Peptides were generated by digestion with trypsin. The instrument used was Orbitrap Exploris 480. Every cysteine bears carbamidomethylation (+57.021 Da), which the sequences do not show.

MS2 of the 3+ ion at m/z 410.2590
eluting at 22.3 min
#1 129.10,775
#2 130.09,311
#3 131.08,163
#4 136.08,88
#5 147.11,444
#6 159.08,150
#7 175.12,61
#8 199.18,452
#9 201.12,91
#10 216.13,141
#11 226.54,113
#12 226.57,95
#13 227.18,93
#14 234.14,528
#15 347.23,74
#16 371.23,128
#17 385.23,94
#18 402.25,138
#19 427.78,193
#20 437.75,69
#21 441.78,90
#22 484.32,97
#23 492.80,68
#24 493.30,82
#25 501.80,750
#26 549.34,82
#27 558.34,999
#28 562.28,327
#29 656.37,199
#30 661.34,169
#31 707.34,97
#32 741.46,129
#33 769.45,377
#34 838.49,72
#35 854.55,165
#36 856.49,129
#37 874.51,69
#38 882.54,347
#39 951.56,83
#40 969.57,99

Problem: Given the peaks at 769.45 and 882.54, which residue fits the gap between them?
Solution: Measured gap 113.09 versus residue mass 113.08: a match to leucine or isoleucine (L/I).

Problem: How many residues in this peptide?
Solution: Number of residues: 10.

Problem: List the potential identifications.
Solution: ILKREELLSK - 99%

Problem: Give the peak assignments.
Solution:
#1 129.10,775 y1-18
#2 130.09,311 y1-17
#3 131.08,163 n/a
#4 136.08,88 n/a
#5 147.11,444 y1
#6 159.08,150 n/a
#7 175.12,61 n/a
#8 199.18,452 a2
#9 201.12,91 int LS
#10 216.13,141 y2-18
#11 226.54,113 n/a
#12 226.57,95 n/a
#13 227.18,93 b2
#14 234.14,528 y2
#15 347.23,74 y3
#16 371.23,128 n/a
#17 385.23,94 b6(2+)
#18 402.25,138 n/a
#19 427.78,193 n/a
#20 437.75,69 y7(2+)
#21 441.78,90 b7(2+)
#22 484.32,97 n/a
#23 492.80,68 y8-18(2+)
#24 493.30,82 y8-18(2+) isotope
#25 501.80,750 y8(2+)
#26 549.34,82 y9-18(2+)
#27 558.34,999 y9(2+)
#28 562.28,327 n/a
#29 656.37,199 n/a
#30 661.34,169 n/a
#31 707.34,97 n/a
#32 741.46,129 a6
#33 769.45,377 b6
#34 838.49,72 n/a
#35 854.55,165 a7
#36 856.49,129 y7-18
#37 874.51,69 n/a
#38 882.54,347 b7
#39 951.56,83 n/a
#40 969.57,99 n/a